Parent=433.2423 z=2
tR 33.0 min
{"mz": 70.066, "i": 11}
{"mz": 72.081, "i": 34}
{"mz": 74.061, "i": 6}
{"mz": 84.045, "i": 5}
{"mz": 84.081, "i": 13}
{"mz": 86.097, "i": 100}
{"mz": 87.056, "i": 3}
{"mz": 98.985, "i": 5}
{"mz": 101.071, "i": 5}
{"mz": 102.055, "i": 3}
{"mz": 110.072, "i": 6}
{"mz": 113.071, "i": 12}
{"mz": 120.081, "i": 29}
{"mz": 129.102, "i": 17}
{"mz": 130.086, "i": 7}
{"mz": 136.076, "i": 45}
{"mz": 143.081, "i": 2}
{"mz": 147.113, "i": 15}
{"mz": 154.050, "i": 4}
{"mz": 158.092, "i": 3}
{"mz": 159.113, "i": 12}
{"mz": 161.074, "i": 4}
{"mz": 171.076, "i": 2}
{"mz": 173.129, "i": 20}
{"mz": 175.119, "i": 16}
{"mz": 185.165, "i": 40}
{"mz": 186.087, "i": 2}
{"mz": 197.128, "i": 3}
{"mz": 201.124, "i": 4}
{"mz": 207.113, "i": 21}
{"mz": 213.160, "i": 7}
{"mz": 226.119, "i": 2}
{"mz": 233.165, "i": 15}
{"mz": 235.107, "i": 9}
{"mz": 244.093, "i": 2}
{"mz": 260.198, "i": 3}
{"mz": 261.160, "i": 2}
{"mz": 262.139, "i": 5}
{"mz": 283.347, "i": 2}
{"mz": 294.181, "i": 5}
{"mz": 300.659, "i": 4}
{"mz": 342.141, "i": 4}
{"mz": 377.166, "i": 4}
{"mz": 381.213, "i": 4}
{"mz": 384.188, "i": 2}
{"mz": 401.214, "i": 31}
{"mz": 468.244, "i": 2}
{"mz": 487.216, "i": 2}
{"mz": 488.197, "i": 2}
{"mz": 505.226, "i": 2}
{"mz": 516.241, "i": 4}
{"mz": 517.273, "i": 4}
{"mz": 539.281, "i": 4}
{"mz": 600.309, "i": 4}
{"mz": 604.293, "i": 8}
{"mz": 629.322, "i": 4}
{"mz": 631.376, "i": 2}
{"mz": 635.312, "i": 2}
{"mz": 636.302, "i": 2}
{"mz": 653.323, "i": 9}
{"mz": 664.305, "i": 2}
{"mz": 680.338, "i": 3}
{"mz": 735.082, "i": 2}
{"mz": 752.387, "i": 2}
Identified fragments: y1 at 147.11, y2 at 294.18, y3 at 381.21, y4 at 468.24, y5 at 539.28, y6 at 653.32, y7 at 752.39, b2 at 213.16, y1-H2O at 129.10, y1-NH3 at 130.09, y6-H2O at 635.31, y6-NH3 at 636.30, a2 at 185.17, int. NA-CO at 158.09, int. NA at 186.09, int. SF-CO at 207.11, int. SF at 235.11, imm. V at 72.08, imm. K-NH3 at 84.08, imm. L/I at 86.10, imm. N at 87.06, imm. F at 120.08
Sequences that fit:
  LVNASSFK [99%]
PTMs: none
Chemical formula: C39H64N10O12
Calculated monoisotopic mass: 864.4705 Da
Precursor mass error: -0.5 ppm
Share of listed intensity explained: 54%
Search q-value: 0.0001
Precursor neutral mass: 864.470 Da

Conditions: The sample derives from Dicentrarchus labrax. Sample conditions: material: liver; time: 85 days of feeding. Proteins were subjected to digestion with trypsin. Mass spectrometer used: Q Exactive.